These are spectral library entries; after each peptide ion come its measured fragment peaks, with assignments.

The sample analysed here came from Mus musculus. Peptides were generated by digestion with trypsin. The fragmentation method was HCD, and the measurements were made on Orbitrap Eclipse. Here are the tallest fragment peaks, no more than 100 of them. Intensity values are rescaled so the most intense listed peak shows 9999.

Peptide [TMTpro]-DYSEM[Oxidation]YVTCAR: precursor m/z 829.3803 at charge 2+
- m/z 112.0868, intensità 830 imm(R-NH3)
- m/z 112.1208, intensità 344
- m/z 113.5629, intensità 340
- m/z 115.3674, intensità 389
- m/z 116.0702, intensità 483
- m/z 121.1632, intensità 348
- m/z 135.2327, intensità 357
- m/z 136.0756, intensità 2600 imm(Y)
- m/z 143.1564, intensità 459
- m/z 144.5724, intensità 391
- m/z 147.9803, intensità 405
- m/z 155.9124, intensità 385
- m/z 157.0973, intensità 412
- m/z 158.0922, intensità 1236 y1-NH3
- m/z 159.2883, intensità 349
- m/z 162.6215, intensità 446
- m/z 174.9836, intensità 497
- m/z 175.1188, intensità 4625 y1
- m/z 181.5952, intensità 7275
- m/z 181.6020, intensità 3440
- m/z 194.1676, intensità 461
- m/z 213.0868, intensità 615
- m/z 217.0616, intensità 436
- m/z 228.4911, intensità 469
- m/z 229.1294, intensità 716 y2-NH3
- m/z 230.1700, intensità 2175
- m/z 233.0918, intensità 468
- m/z 233.1800, intensità 1020
- m/z 235.1447, intensità 533
- m/z 246.1562, intensità 1075 y2
- m/z 247.1068, intensità 439
- m/z 300.1670, intensità 730
- m/z 303.1774, intensità 1934
- m/z 305.2140, intensità 1437 cleaved tag
- m/z 323.2264, intensità 551
- m/z 332.1379, intensità 858 y3-NH3
- m/z 349.1652, intensità 3791 y3
- m/z 362.1349, intensità 502
- m/z 386.1917, intensità 764
- m/z 392.2465, intensità 1084 a1
- m/z 395.8181, intensità 457
- m/z 401.2141, intensità 486
- m/z 404.1729, intensità 607
- m/z 420.2411, intensità 3887 b1
- m/z 432.3659, intensità 467
- m/z 433.1863, intensità 1372 y4-NH3
- m/z 433.2719, intensità 661
- m/z 450.2134, intensità 1339 y4
- m/z 451.3197, intensità 1398
- m/z 463.1826, intensità 838
- m/z 484.1412, intensità 424
- m/z 486.2341, intensità 480
- m/z 505.2193, intensità 737
- m/z 508.3424, intensità 582
- m/z 522.3588, intensità 642
- m/z 547.3619, intensità 461
- m/z 549.2809, intensità 880 y5
- m/z 555.3103, intensità 637 a2
- m/z 569.3287, intensità 552
- m/z 583.3049, intensità 1423 b2
- m/z 642.3415, intensità 586 a3
- m/z 670.3362, intensità 1569 b3
- m/z 712.3424, intensità 1227 y6
- m/z 745.4057, intensità 569
- m/z 795.3813, intensità 2936 y7-CH4SO
- m/z 797.3801, intensità 9999 p-CH4SO 2+
- m/z 799.3788, intensità 3078 b4
- m/z 882.4143, intensità 3211 b5-CH4SO
- m/z 924.4232, intensità 840 y8-CH4SO
- m/z 946.4166, intensità 731 b5
- m/z 991.4721, intensità 1124
- m/z 1011.4605, intensità 857 y9-CH4SO
- m/z 1045.4768, intensità 1546 b6-CH4SO
- m/z 1057.4520, intensità 594 y9-H2O
- m/z 1060.4357, intensità 563
- m/z 1130.4852, intensità 578
- m/z 1156.5121, intensità 599
- m/z 1174.5189, intensità 7851 y10-CH4SO
- m/z 1268.6261, intensità 614
- m/z 1361.5846, intensità 713
- m/z 1415.5939, intensità 1068
- m/z 1420.6140, intensità 966
- m/z 1421.6078, intensità 1406
- m/z 1432.6145, intensità 3072
- m/z 1433.6149, intensità 6230
- m/z 1436.6245, intensità 2703
- m/z 1437.6304, intensità 3596
- m/z 1438.6326, intensità 6591
Probability correct: 0.99

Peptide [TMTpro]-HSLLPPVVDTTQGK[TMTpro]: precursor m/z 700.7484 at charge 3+
- m/z 110.0711, intensità 2099 imm(H)
- m/z 119.0814, intensità 253
- m/z 120.0806, intensità 572
- m/z 136.0755, intensità 362
- m/z 167.1177, intensità 575 int. PP-CO
- m/z 169.1334, intensità 1222 int. PV-CO
- m/z 175.1188, intensità 531
- m/z 181.5980, intensità 1141
- m/z 185.0920, intensità 452
- m/z 195.1126, intensità 854 int. PP
- m/z 197.1283, intensità 1367 int. PV
- m/z 207.6427, intensità 355
- m/z 211.1440, intensità 272 int. LP
- m/z 215.1025, intensità 257 int. VD
- m/z 217.0819, intensità 355 int. DT
- m/z 221.6401, intensità 987 b1 2+
- m/z 230.1134, intensità 306 int. TQ
- m/z 230.1700, intensità 1943
- m/z 232.1767, intensità 526
- m/z 233.1801, intensità 638
- m/z 248.1937, intensità 263
- m/z 251.1587, intensità 714
- m/z 254.6741, intensità 359 y2 2+
- m/z 256.1508, intensità 798 b2-H2O 2+
- m/z 265.1561, intensità 2780 b2 2+
- m/z 266.1861, intensità 1116
- m/z 282.1085, intensità 234
- m/z 288.2027, intensità 246
- m/z 294.1810, intensità 3415 int. PPV
- m/z 296.1968, intensità 463 int. PVV
- m/z 298.1397, intensità 231
- m/z 298.6954, intensità 762
- m/z 300.1188, intensità 322
- m/z 305.2143, intensità 2063 cleaved tag
- m/z 307.2015, intensità 883
- m/z 307.7007, intensità 2143
- m/z 309.6983, intensità 581
- m/z 312.6930, intensità 1092 b3-H2O 2+
- m/z 321.6982, intensità 1681 b3 2+
- m/z 323.2248, intensità 435
- m/z 364.2429, intensità 490
- m/z 365.2543, intensità 977
- m/z 378.2401, intensità 2477 b4 2+
- m/z 388.2876, intensità 865
- m/z 392.2461, intensità 507
- m/z 393.2494, intensità 2121 int. PPVV
- m/z 411.2236, intensità 889 int. PVVD
- m/z 414.2781, intensità 957 a1
- m/z 418.2981, intensità 379
- m/z 426.7663, intensità 1238 b5 2+
- m/z 442.2729, intensità 3405 b1
- m/z 451.3196, intensità 3986 y1
- m/z 463.2830, intensità 473
- m/z 475.2927, intensità 549 b6 2+
- m/z 499.2942, intensità 283
- m/z 501.3102, intensità 568 a2
- m/z 505.3302, intensità 594
- m/z 508.2765, intensità 2666 int. PPVVD
- m/z 508.3409, intensità 6738 y2
- m/z 511.2943, intensità 1405 b2-H2O
- m/z 524.8264, intensità 429 b7 2+
- m/z 529.3050, intensità 5400 b2
- m/z 546.3311, intensità 619
- m/z 566.3460, intensità 721
- m/z 591.3138, intensità 763
- m/z 596.3837, intensità 429
- m/z 609.3241, intensità 341 int. PPVVDT
- m/z 610.3514, intensità 513
- m/z 614.3940, intensità 2023 a3
- m/z 618.3874, intensità 324 y3-H2O
- m/z 619.3729, intensità 1485 y3-NH3
- m/z 624.3781, intensità 2182 b3-H2O
- m/z 636.3995, intensità 2573 y3
- m/z 641.3875, intensità 239
- m/z 642.3890, intensità 7123 b3
- m/z 652.3992, intensità 500
- m/z 673.3859, intensità 790 y10 2+
- m/z 674.3504, intensità 263
- m/z 681.3881, intensità 787
- m/z 726.3769, intensità 1219
- m/z 727.4780, intensità 2008 a4
- m/z 737.4496, intensità 1369 y4
- m/z 750.4098, intensità 389
- m/z 755.4727, intensità 9999 b4
- m/z 768.4207, intensità 802
- m/z 838.4941, intensità 890 y5
- m/z 863.4354, intensità 398
- m/z 935.5118, intensità 280 y6-H2O
- m/z 953.5206, intensità 1120 y6
- m/z 996.5284, intensità 246
- m/z 1052.5874, intensità 431 y7
- m/z 1079.5656, intensità 368
- m/z 1125.5736, intensità 644
- m/z 1238.6543, intensità 298
- m/z 1239.7382, intensità 314
- m/z 1240.7386, intensità 341
- m/z 1243.7467, intensità 296
- m/z 1244.7493, intensità 333
- m/z 1245.7539, intensità 534
- m/z 1248.7080, intensità 259 y9
Probability correct: 0.99